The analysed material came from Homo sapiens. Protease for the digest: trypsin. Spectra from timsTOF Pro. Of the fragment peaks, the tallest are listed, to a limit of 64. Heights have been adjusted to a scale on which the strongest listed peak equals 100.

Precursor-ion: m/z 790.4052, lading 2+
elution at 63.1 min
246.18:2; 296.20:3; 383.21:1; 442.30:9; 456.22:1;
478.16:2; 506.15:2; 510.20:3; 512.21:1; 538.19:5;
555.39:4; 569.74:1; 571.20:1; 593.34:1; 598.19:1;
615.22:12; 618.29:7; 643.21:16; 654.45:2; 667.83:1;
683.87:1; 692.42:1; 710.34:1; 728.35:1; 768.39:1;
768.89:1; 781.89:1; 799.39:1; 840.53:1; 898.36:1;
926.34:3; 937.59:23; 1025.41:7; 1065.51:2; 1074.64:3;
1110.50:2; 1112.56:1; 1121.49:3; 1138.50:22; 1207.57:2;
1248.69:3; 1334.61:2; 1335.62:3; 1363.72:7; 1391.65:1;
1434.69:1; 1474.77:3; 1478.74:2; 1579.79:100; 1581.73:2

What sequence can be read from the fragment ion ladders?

The precursor appears at m/z 790.4052 with charge 2+; its neutral mass is 1578.796 Da.

y fragments, read from the C-terminus, starting with one water and one proton (19.018):
y2 246.18: +227.16 = a gap that may be K + V (this step gives no order)
y4 442.30: +196.12 = a gap that may be P + V (this step gives no order)
y5 555.39: +113.09 = L/I
y6 654.45: +99.06 = V
y7 840.53: +186.08 = W
y8 937.59: +97.06 = P
y9 1074.64: +137.05 = H
y10 1248.69: +174.05 = C(+71.04)
y11 1363.72: +115.03 = D
y12 1478.74: +115.02 = D
Last y ion to MH+: 101.06 = T

For the b series, read from the N-terminus and start from a proton (1.007):
b ion 506.15: +505.14 = unidentified residues
b ion 643.21: +137.06 = H
b ion 926.34: +283.13 = a gap that may be P + W (this step gives no order)
b ion 1025.41: +99.07 = V
b ion 1138.50: +113.09 = L/I
b ion 1334.61: +196.11 = a gap that may be P + V (this step gives no order)
Difference between MH+ less water and the last b ion: 227.18 = a gap that may be K + V (this step gives no order)

That gives TDDC[Propionamide]HPWVL[196.11][227.16]; these steps do not settle the rest. Leu and Ile weigh the same, so both are written L.

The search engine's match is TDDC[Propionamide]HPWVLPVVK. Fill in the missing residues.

196.11 = PV (calculated 196.121)
227.16 = VK (calculated 227.163)
Whole peptide: calculated 1578.786 Da, measured 1578.796.

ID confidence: almost certain, 99%
Peak assignments: 246.18 [y2], 296.20 [int(PVV)], 383.21 [int(PWV)], 442.30 [y4], 478.16 [a4], 506.15 [b4], 555.39 [y5], 593.34 [int(PWVLP)], 615.22 [a5], 618.29 [b10²⁺], 643.21 [b5], 654.45 [y6], 781.89 [p-NH3²⁺], 840.53 [y7], 926.34 [b7], 937.59 [y8], 1025.41 [b8], 1074.64 [y9], 1110.50 [a9], 1138.50 [b9], 1248.69 [y10], 1334.61 [b11], 1363.72 [y11], 1478.74 [y12], 1579.79 [p]